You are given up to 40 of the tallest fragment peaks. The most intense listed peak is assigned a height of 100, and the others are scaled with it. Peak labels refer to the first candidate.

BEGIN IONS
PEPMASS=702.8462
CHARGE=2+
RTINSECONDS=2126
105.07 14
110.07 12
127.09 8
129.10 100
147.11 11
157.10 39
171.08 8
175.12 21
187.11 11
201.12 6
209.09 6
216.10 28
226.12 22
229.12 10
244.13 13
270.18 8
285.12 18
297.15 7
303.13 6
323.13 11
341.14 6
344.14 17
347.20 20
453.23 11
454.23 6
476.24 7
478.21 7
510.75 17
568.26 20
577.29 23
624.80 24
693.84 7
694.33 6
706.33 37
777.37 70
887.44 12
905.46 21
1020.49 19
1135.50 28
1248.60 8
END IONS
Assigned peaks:
m/z 175.12: y1+ +R
m/z 347.20: y3+ +AT
m/z 476.24: y4+ +E
m/z 577.29: y5+ +T
m/z 706.33: y6+ +E
m/z 777.37: y7+ +A
m/z 905.46: y8+ +K
m/z 453.23: y8++
m/z 1020.49: y9+ +D
m/z 510.75: y9++
m/z 1135.50: y10+ +D
m/z 568.26: y10++
m/z 1248.60: y11+ +L
m/z 624.80: y11++
m/z 157.10: b2+ +GV
m/z 270.18: b3+ +L
m/z 887.44: y8-H2O+
m/z 129.10: a2+
m/z 693.84: precursor-H2O++
m/z 694.33: precursor-NH3++
m/z 201.12: LD-CO internal
m/z 229.12: LD internal
m/z 244.13: DK internal
m/z 344.14: LDD internal
Candidate: GVLDDKAETEATR 99%
Calculated monoisotopic mass: 1403.6892 Da
Observed mass: 1403.678 Da
Residues whose order the peaks leave open: G1-V2, A11-T12

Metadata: The proteins were cleaved with trypsin. Fragment spectra were generated by HCD and measured on Q Exactive.